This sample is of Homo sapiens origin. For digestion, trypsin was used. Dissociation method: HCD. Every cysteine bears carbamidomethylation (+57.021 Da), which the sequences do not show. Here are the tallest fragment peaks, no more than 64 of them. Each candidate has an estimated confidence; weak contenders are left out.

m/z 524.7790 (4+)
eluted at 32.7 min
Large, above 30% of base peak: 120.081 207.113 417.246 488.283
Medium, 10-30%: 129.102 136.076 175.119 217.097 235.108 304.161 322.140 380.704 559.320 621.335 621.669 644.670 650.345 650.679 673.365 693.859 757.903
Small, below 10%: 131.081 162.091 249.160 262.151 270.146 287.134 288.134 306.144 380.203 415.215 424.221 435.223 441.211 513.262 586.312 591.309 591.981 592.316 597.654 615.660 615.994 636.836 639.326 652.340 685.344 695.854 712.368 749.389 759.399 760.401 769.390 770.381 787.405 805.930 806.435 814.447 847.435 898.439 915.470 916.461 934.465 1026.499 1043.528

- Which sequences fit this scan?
  FSAYIKNTKQQNNAALER
Probability correct: 99%

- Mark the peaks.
  175.119 (y1) | 304.161 (y2) | 417.246 (y3) | 488.283 (y4) | 559.320 (y5) | 673.365 (y6) | 787.405 (y7) | 915.470 (y8) | 1043.528 (y9) | 586.312 (y10(2+)) | 636.836 (y11(2+)) | 693.859 (y12(2+)) | 757.903 (y13(2+)) | 814.447 (y14(2+)) | 597.654 (y15(3+)) | 621.335 (y16(3+)) | 650.345 (y17(3+)) | 235.108 (b2) | 306.144 (b3) | 712.368 (b12(2+)) | 769.390 (b13(2+)) | 513.262 (b13(3+)) | 287.134 (y2-17) | 770.381 (y7-17) | 898.439 (y8-17) | 1026.499 (y9-17) | 685.344 (y12-17(2+)) | 749.389 (y13-17(2+)) | 805.930 (y14-17(2+)) | 217.097 (b2-18) | 288.134 (b3-18) | 207.113 (a2) | 322.140 (internal SAY) | 435.223 (internal SAYI) | 120.081 (F immonium) | 136.076 (Y immonium) | 621.669 (y16(3+) M+1) | 650.679 (y17(3+) M+1) | 806.435 (y14-17(2+) M+1)

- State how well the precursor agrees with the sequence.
  Compared with the calculated m/z (524.7775), the error amounts to +2.8 ppm.

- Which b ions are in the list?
  b2, b3, b12 and b13.

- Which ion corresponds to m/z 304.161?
  Ion y2 is the peak at m/z 304.161: the last 2 residues (ER), charge 1+.